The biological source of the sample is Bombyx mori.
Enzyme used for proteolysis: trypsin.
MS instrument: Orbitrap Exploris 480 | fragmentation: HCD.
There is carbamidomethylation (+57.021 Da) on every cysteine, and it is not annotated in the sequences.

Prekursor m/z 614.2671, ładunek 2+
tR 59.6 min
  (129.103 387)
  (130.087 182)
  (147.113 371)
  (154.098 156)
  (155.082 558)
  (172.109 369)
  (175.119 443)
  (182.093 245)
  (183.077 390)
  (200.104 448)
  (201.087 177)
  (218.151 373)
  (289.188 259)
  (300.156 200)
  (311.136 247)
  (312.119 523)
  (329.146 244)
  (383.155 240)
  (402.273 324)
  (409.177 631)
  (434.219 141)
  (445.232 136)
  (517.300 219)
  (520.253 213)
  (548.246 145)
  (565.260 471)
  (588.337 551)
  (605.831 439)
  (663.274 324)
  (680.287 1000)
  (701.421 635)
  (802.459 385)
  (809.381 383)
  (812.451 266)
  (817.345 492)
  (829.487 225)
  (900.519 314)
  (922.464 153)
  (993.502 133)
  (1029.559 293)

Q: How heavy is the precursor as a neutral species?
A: By the relation M = (m/z − 1.00728) × 2, M is 1226.520 Da.

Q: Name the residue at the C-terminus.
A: R = arginine.

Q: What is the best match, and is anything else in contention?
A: [Gln->pyro-Glu]-QGELHDMMQR
Est. probability: 99%
Other candidates: -

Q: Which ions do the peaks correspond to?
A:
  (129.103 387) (unassigned)
  (130.087 182) (unassigned)
  (147.113 371) (unassigned)
  (154.098 156) (unassigned)
  (155.082 558) (unassigned)
  (172.109 369) (unassigned)
  (175.119 443) (y1)
  (182.093 245) (unassigned)
  (183.077 390) (unassigned)
  (200.104 448) (unassigned)
  (201.087 177) (unassigned)
  (218.151 373) (unassigned)
  (289.188 259) (unassigned)
  (300.156 200) (int(GEL))
  (311.136 247) (unassigned)
  (312.119 523) (unassigned)
  (329.146 244) (unassigned)
  (383.155 240) (unassigned)
  (402.273 324) (unassigned)
  (409.177 631) (y6^2)
  (434.219 141) (y3)
  (445.232 136) (unassigned)
  (517.300 219) (unassigned)
  (520.253 213) (a5)
  (548.246 145) (b5)
  (565.260 471) (y4)
  (588.337 551) (unassigned)
  (605.831 439) (unassigned)
  (663.274 324) (b6)
  (680.287 1000) (y5)
  (701.421 635) (unassigned)
  (802.459 385) (unassigned)
  (809.381 383) (unassigned)
  (812.451 266) (unassigned)
  (817.345 492) (y6)
  (829.487 225) (unassigned)
  (900.519 314) (unassigned)
  (922.464 153) (unassigned)
  (993.502 133) (unassigned)
  (1029.559 293) (unassigned)
Apparently also in the isolation window: QAEAQLADLAAK, charge 2, m/z 614.83; its peaks: 147.113 y1, 200.104 b2, 218.151 y2, 289.188 y3, 329.146 b3, 402.273 y4, 517.300 y5, 588.337 y6, 701.421 y7, 900.519 y9, 1029.559 y10